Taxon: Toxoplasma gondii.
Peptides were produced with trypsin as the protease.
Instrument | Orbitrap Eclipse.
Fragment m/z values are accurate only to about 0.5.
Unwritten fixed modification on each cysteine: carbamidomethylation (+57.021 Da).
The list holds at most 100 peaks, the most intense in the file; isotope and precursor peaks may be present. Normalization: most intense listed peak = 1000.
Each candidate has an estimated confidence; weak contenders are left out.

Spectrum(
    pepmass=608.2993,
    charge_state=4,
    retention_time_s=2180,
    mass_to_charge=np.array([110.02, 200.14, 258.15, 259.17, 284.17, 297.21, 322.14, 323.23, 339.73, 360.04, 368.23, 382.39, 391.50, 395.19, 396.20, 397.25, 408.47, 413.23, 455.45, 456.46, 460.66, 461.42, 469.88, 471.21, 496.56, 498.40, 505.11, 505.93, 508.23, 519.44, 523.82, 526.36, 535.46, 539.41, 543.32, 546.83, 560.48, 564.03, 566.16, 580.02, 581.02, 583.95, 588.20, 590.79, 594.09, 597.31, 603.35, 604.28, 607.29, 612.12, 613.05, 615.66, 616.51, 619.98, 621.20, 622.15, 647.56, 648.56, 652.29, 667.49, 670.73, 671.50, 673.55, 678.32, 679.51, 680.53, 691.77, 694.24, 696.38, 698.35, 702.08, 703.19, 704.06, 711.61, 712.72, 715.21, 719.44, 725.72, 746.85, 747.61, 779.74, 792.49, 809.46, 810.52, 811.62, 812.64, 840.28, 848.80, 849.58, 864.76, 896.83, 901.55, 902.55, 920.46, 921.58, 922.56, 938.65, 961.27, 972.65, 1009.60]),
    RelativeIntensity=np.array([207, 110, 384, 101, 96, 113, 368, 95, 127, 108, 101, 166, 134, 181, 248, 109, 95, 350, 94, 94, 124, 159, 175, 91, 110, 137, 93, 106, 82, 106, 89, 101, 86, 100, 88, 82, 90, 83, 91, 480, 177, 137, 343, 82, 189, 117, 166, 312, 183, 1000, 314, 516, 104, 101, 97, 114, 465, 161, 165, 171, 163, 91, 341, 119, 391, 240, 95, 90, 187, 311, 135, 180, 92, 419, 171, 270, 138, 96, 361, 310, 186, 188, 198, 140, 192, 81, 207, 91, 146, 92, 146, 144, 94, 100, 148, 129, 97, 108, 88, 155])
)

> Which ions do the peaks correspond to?
322.14 y2+ +M[+15.9949]R, 612.12 y10++, 647.56 y11++ +A, 711.61 y12++ +Q, 746.85 y13++ +A, 811.62 y14++ +E, 961.27 y17++ +EGL, 673.55 y18+++ +P, 413.23 b3+ +QFH, 696.38 b6+ +PEG, 809.46 b7+ +L, 469.88 b8++ +E, 258.15 b2-H2O+, 395.19 b3-H2O+, 678.32 b6-H2O+, 920.46 b8-H2O+, 1009.60 y18++ or b9+, 110.02 imm(H)

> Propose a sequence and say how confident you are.
QFHPEGLEAQAPRPHQGLDM[+15.9949]R
Posterior probability: 99%